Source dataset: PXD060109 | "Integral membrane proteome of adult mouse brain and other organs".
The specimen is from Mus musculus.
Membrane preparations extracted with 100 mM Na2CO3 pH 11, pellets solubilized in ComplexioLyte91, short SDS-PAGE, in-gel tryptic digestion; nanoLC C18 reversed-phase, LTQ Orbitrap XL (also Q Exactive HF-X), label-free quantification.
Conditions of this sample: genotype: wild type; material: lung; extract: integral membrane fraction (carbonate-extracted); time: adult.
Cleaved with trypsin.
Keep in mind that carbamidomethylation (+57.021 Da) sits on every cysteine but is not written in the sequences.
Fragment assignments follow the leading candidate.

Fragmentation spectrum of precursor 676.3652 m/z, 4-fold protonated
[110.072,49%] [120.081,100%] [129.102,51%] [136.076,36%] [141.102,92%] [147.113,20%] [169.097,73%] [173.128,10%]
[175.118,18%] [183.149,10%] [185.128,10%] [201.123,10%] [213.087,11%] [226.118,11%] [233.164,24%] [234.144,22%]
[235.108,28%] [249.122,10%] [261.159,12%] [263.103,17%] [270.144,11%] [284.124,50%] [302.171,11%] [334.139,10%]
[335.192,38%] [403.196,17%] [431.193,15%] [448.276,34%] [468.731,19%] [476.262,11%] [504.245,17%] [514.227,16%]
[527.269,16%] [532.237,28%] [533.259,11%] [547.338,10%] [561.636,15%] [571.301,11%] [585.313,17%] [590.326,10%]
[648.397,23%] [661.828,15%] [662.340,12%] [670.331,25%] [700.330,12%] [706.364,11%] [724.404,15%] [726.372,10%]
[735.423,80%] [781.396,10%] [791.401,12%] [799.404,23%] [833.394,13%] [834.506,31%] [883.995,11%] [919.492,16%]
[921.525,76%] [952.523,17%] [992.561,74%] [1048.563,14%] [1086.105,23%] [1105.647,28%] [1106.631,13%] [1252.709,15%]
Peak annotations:
mz,ion
120.081,immonium F
141.102,a2
735.423,y7
921.525,y9
992.561,y10
169.097,b2
129.102,y1-H2O
284.124,b3
110.072,immonium H
335.192,y3
448.276,y4
1105.647,y11
235.108,DF-CO internal
532.237,b5
233.164,FL-CO internal
799.404,b8
1086.105,y21^2
648.397,y6
234.144,y2
147.113,y1
468.731,b9^2
403.196,a4
952.523,y18^2
263.103,DF internal
504.245,b10^2
514.227,b5-H2O
431.193,b4
1252.709,y12
724.404,y21^3
661.828,b13^2
700.330,b7
261.159,FL internal
302.171,LTS internal
270.144,TPA internal
476.262,PAVHA internal
883.995,y17^2
185.128,LA internal
547.338,y5
201.123,SL internal
173.128,SL-CO internal
249.122,FT internal
781.396,b8-H2O
334.139,ADF internal
Best candidate: PADFTPAVHASLDKFLASVSTVLTSK
Certainty: 50%
Runners-up: PADFTPAVHASLDKFIASVSTVLTSK (50%)
The I/L forms fit the peaks equally well.